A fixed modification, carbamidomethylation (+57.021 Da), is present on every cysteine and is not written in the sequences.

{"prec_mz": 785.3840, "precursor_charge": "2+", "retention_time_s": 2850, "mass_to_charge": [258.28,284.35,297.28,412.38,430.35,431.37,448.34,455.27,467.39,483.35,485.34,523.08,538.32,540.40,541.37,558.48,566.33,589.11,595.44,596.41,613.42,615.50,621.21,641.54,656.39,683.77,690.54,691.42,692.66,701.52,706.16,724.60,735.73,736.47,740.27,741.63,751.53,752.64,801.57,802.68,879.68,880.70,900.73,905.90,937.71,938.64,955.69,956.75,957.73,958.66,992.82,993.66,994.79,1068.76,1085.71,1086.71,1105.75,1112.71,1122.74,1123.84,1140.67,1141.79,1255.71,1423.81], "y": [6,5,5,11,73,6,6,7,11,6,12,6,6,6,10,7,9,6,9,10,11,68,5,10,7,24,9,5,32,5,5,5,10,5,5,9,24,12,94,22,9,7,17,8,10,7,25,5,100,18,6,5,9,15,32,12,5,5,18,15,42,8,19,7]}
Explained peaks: 430.35: y4, 558.48: y5 +Q, 615.50: y6 +G, 801.57: y7 +W, 900.73: y8 +V, 957.73: y9 +G, 1085.71: y10 +Q, 1255.71: y12 +GL, 692.66: y13^2 +Q, 485.34: b5, 613.42: b6 +Q, 955.69: b9 +GVW, 1140.67: b11 +GQ, 1423.81: b14 +PGE, 258.28: y2-H2O, 412.38: y4-H2O, 540.40: y5-H2O, 541.37: y5-NH3, 1068.76: y10-NH3, 297.28: b3-H2O, 467.39: b5-H2O, 595.44: b6-H2O, 596.41: b6-NH3, 751.53: b8-H2O, 937.71: b9-H2O, 1122.74: b11-H2O, 1112.71: a11, 431.37: y4 M+1, 752.64: b8-H2O M+1, 802.68: y7 M+1, 956.75: b9 M+1, 958.66: y9 M+1, 1086.71: y10 M+1, 1123.84: b11-H2O M+1, 1141.79: b11 M+1
Rank 1: GEQGLQGVWGQPGEK
Probability: 0.99
Alternative assignments: none
Elemental formula: C68H104N20O23
Calculated mass: 1568.7583 Da
Share of listed intensity explained: 79%
Bond coverage: 10 of 14
Observed mass: 1568.753 Da
Residues the ladder does not order: G1-E2, G4-L5, P12-E14

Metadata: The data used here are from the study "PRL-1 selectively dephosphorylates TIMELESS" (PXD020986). Sample source (organism): Drosophila melanogaster. Sample conditions: strain: S2; material: cells, immunoprecipitated gel band. The protease here was trypsin. Instrument = LTQ Orbitrap Elite; fragmentation = CID. The fragment scans are low resolution (about ±0.5 m/z).